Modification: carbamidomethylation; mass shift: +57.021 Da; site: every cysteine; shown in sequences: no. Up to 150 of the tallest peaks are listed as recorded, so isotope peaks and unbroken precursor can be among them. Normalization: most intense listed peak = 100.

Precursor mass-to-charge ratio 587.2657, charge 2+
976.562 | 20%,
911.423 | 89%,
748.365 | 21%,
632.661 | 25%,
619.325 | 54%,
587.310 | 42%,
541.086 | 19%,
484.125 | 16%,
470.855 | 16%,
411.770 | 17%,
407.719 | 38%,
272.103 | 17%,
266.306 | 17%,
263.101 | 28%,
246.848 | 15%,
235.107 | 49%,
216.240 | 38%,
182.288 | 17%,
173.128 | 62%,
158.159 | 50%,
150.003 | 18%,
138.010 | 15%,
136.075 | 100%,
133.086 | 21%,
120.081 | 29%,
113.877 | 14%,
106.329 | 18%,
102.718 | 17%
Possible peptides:
* DFYEMLAER 0.90
Modifications: none | Calculated mass: 1172.5172 Da | Share of listed intensity explained: 42% | Cleavages seen: 3 of 8 | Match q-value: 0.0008 | Precursor neutral mass: 1172.517 Da | Order not shown by the fragments: D1-F2, M5-R9
Matched peaks:
- immonium F, 120.081
- immonium Y, 136.075
- a2, 235.107
- b2, 263.101
- y5, 619.325
- y6, 748.365
- y7, 911.423

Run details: Source organism: Homo sapiens. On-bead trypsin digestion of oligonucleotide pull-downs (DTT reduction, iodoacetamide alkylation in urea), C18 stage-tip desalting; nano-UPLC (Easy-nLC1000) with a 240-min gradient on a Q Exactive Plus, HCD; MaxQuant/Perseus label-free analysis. Sample details: strain: HEK293; material: nuclear extract; extract: biotinylated RNA oligonucleotide pull-down. Protease used: trypsin. Charge deconvolution was applied to those fragments whose charge was readable.